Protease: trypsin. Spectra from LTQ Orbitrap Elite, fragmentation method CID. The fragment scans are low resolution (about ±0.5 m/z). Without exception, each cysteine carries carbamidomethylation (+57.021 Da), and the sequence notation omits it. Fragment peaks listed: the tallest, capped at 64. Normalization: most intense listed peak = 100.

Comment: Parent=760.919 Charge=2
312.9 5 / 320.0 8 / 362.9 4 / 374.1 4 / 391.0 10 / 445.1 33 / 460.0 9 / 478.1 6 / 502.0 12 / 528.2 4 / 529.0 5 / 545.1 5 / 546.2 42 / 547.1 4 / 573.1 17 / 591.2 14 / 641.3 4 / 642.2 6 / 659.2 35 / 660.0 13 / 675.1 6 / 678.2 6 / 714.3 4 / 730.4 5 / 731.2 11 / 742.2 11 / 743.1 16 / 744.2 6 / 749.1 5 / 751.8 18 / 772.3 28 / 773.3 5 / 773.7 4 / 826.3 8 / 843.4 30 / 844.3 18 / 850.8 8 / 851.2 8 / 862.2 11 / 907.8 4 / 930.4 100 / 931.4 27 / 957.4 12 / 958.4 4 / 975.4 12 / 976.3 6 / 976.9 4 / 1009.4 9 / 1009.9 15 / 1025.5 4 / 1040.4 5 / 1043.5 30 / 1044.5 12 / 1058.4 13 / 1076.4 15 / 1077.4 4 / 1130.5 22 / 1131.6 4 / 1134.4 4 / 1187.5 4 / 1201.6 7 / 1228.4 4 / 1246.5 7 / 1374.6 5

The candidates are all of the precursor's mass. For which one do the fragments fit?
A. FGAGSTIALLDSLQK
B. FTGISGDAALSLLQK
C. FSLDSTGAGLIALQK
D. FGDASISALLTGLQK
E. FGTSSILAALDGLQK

The answer is FGDASISALLTGLQK, option D. b and y ion matches: 4 for A, 7 for B, 4 for C, 20 for D and 6 for E.

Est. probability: 0.99
Fragment assignments: y4+ at 445.1, y5+ at 546.2, y6+ at 659.2, y7+ at 772.3, y8+ at 843.4, y9+ at 930.4, y10+ at 1043.5, y11+ at 1130.5, y12+ at 1201.6, b3+ at 320.0, b4+ at 391.0, b5+ at 478.1, b6+ at 591.2, b7+ at 678.2, b8+ at 749.1, b9+ at 862.2, b10+ at 975.4, b11+ at 1076.4, b13+ at 1246.5, b14+ at 1374.6, y5-H2O+ at 528.2, y6-H2O+ at 641.3, y6-NH3+ at 642.2, y8-NH3+ at 826.3, y10-H2O+ at 1025.5, b5-H2O+ at 460.0, b6-H2O+ at 573.1, b8-H2O+ at 731.2, b10-H2O+ at 957.4, b11-H2O+ at 1058.4, a4+ at 362.9, parent-H2O++ at 751.8, y5+ isotope at 547.1, y6+ isotope at 660.0, y7+ isotope at 773.3, y8+ isotope at 844.3, y9+ isotope at 931.4, b10-H2O+ isotope at 958.4, b10+ isotope at 976.3, y10+ isotope at 1044.5, b11+ isotope at 1077.4, y11+ isotope at 1131.6